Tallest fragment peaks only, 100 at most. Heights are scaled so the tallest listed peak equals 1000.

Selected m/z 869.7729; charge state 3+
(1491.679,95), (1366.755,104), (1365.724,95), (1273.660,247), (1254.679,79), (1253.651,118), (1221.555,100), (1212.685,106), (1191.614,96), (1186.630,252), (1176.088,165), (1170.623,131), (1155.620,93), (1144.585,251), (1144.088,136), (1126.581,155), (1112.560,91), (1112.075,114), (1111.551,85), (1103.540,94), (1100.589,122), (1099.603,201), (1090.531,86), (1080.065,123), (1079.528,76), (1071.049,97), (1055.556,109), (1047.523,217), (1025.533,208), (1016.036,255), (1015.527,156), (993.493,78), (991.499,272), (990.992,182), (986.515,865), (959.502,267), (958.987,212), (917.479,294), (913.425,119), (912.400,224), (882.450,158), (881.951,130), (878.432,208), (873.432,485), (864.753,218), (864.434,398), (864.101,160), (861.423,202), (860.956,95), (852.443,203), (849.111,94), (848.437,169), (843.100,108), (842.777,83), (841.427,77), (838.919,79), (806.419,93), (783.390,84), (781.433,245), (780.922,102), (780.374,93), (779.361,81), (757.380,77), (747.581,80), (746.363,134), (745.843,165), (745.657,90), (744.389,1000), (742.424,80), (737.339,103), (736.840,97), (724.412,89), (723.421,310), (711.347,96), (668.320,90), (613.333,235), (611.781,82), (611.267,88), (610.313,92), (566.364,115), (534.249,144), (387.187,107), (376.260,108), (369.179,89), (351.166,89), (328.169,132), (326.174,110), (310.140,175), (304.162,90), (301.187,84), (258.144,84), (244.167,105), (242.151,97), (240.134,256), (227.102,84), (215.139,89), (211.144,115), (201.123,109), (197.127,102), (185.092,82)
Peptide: MPVKPDDEPPDLSSIIEPITEER
Confidence in the match: 99%
Next best: -
Molecular formula: C113H183N27O41S
Theoretical neutral mass: 2606.2785 Da
Mass error: +7.0 ppm
Explained intensity: 34%
Bonds covered: 11 of 22
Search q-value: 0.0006
Protein's organism: Homo sapiens
Labelled peaks: 304.16: y2, 310.14: PPD internal, 326.17: PDL internal, 328.17: b3, 534.25: y4, 611.27: b11 2+, 711.35: b13 2+, 744.39: y6, 745.84: b14-H2O 2+, 848.44: y15 2+, 864.10: precursor-NH3 3+, 864.43: precursor-NH3 3+ isotope, 873.43: y7, 912.40: b8, 986.52: y8, 1079.53: b20-NH3 2+, 1099.60: y9, 1186.63: y10, 1221.56: b11, 1273.66: y11, 1491.68: b14-NH3

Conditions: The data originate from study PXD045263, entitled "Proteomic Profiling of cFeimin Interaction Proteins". Derived from Homo sapiens. Sample conditions: strain: HSkMC; material: skeletal muscle cells; genotype: overexpression of Flag-tagged cFeimin; treatment: adenoviral infection; bait Flag-cFeimin; time: 48 h differentiation; extract: anti-Flag (DYKDDDK) agarose pull-down; fraction: gel region 75-150 kDa. Proteolysis: trypsin. The peptide ions were fragmented by HCD; the mass spectrometer was Orbitrap Fusion.